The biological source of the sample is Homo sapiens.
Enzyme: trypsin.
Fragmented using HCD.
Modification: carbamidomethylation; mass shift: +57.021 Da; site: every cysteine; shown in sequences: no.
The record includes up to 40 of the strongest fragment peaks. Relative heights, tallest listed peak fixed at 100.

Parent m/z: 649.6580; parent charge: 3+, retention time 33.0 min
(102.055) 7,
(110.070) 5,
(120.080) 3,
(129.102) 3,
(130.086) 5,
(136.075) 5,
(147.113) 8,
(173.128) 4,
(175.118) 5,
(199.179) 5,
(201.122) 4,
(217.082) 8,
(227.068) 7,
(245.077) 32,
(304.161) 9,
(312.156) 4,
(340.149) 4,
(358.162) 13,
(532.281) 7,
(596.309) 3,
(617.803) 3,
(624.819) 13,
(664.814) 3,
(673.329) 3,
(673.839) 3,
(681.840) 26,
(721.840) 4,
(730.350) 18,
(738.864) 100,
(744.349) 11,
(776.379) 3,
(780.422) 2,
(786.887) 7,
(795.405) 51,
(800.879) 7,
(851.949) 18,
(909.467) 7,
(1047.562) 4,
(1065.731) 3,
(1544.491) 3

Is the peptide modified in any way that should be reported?
No, there is none to report.

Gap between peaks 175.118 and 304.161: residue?
Observed 129.043, residue mass 129.043, matched to glutamate (E).

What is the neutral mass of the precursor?
1945.952 Da, i.e. (m/z − 1.00728) × 3.

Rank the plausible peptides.
- EDLLNNGQPRLTYEER: 99%

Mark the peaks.
175.118 -> y1 | 304.161 -> y2 | 532.281 -> y8^2+ | 596.309 -> y9^2+ | 624.819 -> y10^2+ | 681.840 -> y11^2+ | 738.864 -> y12^2+ | 795.405 -> y13^2+ | 851.949 -> y14^2+ | 909.467 -> y15^2+ | 245.077 -> b2 | 358.162 -> b3 | 673.329 -> y11-17^2+ | 730.350 -> y12-17^2+ | 786.887 -> y13-17^2+ | 227.068 -> b2-18 | 340.149 -> b3-18 | 102.055 -> a1 | 217.082 -> a2 | 136.075 -> imm. Y